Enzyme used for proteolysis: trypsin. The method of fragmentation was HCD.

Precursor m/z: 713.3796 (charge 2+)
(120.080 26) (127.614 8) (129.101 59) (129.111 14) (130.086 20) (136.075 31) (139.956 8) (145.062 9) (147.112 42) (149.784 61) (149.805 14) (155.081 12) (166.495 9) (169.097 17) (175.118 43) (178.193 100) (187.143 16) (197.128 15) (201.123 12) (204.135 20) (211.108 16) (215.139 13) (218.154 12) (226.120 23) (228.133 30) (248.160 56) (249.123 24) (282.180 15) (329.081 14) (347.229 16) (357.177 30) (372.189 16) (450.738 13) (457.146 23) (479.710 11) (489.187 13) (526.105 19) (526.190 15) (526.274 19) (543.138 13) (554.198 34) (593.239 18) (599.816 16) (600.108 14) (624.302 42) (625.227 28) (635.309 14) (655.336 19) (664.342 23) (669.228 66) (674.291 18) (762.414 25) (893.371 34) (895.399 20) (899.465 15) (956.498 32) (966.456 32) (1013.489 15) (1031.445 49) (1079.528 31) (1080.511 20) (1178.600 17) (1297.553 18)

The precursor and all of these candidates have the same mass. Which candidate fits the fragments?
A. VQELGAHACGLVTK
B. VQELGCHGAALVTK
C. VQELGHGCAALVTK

Best fit: C
The b and y ion matches total 11 for A, 12 for B and 14 for C.

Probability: 99%
Ion assignments: {"147.112": "y1 +K", "248.160": "y2 +T", "347.229": "y3 +V", "762.414": "y8", "899.465": "y9 +H", "956.498": "y10 +G", "599.816": "y12++ +EL", "228.133": "b2 +VQ", "357.177": "b3 +E", "664.342": "b6 +LGH", "895.399": "b9 +GCA", "966.456": "b10 +A", "1079.528": "b11 +L", "1178.600": "b12 +V", "129.101": "y1-H2O", "130.086": "y1-NH3", "655.336": "y13-NH3++", "211.108": "b2-NH3"}